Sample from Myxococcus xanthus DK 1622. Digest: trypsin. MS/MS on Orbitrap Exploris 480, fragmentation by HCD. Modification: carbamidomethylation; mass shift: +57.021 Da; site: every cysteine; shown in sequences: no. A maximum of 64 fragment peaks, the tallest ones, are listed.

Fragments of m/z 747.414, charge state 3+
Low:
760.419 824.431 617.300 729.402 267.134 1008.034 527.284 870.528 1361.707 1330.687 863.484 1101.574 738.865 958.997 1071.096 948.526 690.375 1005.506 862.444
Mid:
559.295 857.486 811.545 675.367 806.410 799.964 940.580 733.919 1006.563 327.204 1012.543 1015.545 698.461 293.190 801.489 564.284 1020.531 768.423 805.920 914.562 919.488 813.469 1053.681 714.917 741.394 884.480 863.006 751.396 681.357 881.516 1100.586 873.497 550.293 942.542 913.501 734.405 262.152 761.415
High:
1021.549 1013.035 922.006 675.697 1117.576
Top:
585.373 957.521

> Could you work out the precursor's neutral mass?
Result 2239.220 Da; calc: (m/z − 1.00728) × 3.

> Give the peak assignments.
262.152 → y2 +SR
585.373 → y5 +PLL
293.190 → y5++
698.461 → y6 +L
811.545 → y7 +L
940.580 → y8 +E
1053.681 → y9 +L
714.917 → y12++ +CSK
799.964 → y14++ +GL
857.486 → y15++ +D
922.006 → y16++ +E
957.521 → y17++ +A
1021.549 → y18++ +Q
1071.096 → y19++ +V
327.204 → b3 +VVQ
527.284 → b5 +AE
913.501 → y16-NH3++
948.526 → y17-H2O++
1012.543 → y18-H2O++
1013.035 → y18-NH3++

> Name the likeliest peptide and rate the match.
VVQAEDGLCSKLELLPLLSR (confidence 0.99)

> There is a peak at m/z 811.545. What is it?
m/z 811.545 is due to y7, that is, the last 7 residues (LLPLLSR), charge 1+.

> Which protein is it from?
FtsH ternary system domain-containing protein (MXAN_2899, Q1D8B3), residues 16 to 35.

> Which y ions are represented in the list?
y2, y5, y6, y7, y8, y9, y12, y14, y15, y16, y17, y18 and y19.